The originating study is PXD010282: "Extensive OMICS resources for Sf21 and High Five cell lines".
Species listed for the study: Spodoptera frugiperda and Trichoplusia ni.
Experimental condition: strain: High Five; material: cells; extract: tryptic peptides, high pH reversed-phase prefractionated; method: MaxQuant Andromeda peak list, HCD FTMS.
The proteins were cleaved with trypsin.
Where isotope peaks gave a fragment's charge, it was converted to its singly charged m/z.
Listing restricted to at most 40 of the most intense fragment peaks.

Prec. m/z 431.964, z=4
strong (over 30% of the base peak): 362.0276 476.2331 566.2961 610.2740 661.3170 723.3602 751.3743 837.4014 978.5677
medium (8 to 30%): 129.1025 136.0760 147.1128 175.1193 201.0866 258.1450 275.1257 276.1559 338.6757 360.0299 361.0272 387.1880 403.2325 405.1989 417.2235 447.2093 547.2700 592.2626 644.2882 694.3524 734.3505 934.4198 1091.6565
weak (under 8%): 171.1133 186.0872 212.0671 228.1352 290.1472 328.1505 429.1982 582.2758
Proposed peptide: HHATYINNLNAAEEK 0.99
Chemical formula: C74H113N23O25
Theoretical neutral mass: 1723.8278 Da
Bonds covered: 11 of 14
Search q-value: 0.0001
Peak annotations:
129.1025 y(1)-H2O
136.0760 immonium Y
147.1128 y(1)
186.0872 internal-NA
201.0866 internal-AE
228.1352 internal-IN
258.1450 y(2)-H2O
275.1257 b(2)
276.1559 y(2)
328.1505 b(3)-H2O
387.1880 y(3)-H2O
405.1989 y(3)
429.1982 b(4)-H2O
447.2093 b(4)
476.2331 y(4)
547.2700 y(5)
582.2758 a(5)
592.2626 b(5)-H2O
610.2740 b(5)
644.2882 y(6)-NH3
661.3170 y(6)
723.3602 b(6)
837.4014 b(7)
934.4198 b(8)-NH3